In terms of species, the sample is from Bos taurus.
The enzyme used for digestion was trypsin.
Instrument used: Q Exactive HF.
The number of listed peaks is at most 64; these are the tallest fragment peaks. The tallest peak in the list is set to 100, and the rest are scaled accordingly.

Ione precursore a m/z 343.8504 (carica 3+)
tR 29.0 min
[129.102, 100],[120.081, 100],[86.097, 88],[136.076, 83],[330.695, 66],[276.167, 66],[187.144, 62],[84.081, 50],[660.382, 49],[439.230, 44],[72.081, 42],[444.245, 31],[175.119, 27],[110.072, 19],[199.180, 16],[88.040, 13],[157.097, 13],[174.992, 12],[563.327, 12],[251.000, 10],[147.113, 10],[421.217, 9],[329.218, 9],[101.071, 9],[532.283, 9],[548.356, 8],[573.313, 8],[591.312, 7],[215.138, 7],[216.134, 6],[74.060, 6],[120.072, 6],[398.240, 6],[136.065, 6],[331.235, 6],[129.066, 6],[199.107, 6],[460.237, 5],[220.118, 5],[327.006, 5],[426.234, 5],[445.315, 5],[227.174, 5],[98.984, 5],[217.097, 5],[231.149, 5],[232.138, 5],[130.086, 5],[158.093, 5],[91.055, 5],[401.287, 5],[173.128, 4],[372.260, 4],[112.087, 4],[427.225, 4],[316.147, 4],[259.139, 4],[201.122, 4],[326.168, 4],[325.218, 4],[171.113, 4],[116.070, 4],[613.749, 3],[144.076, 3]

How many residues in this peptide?
8 residues.

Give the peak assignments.
175.12 y1 | 276.17 y2 | 439.23 y3 | 220.12 y3++ | 216.13 b2 | 329.22 b3 | 444.25 b4 | 591.31 b5 | 158.09 y1-NH3 | 259.14 y2-NH3 | 421.22 y3-H2O | 199.11 b2-NH3 | 426.23 b4-H2O | 173.13 int. SL-CO | 201.12 int. SL | 74.06 immonium T | 84.08 immonium K-NH3 | 86.10 immonium L/I | 88.04 immonium D | 112.09 immonium R-NH3 | 120.08 immonium F | 136.08 immonium Y

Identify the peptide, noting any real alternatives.
KSLDFYTR, very strong